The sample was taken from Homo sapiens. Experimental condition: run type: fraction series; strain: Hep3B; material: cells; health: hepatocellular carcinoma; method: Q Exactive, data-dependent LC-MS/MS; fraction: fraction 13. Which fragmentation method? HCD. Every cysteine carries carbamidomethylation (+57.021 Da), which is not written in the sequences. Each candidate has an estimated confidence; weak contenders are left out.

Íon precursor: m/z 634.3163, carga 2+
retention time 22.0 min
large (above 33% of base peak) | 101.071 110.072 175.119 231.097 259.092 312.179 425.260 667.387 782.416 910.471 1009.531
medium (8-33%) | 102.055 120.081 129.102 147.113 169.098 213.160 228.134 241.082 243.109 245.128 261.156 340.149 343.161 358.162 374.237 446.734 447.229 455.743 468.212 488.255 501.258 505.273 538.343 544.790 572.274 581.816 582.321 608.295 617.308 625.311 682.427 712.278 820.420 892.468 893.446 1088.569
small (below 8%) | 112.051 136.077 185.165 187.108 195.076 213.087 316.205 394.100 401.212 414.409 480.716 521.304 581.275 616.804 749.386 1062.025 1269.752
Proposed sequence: EEVQDELIHR (very high)
Modifications: none
Calculated monoisotopic mass: 1266.6204 Da
Mass error: -1.9 ppm
Cleavages seen: 8 of 9
Protein's organism: Homo sapiens
Observed mass: 1266.618 Da
Fragment matches:
782.42  y6
910.47  y7
259.09  b2
175.12  y1
312.18  y2
667.39  y5
101.07  Imm-Q
231.10  a2
1009.53  y8
425.26  y3
110.07  Imm-H
241.08  b2-18
625.31  prec-18^2
505.27  y8^2
538.34  y4
447.23  y7-17^2
893.45  y7-17
102.06  a1
228.13  int. VQ
340.15  b3-18
358.16  b3
343.16  int. VQD
446.73  y7-18^2
468.21  b4-18
455.74  y7^2
712.28  b6-18
892.47  y7-18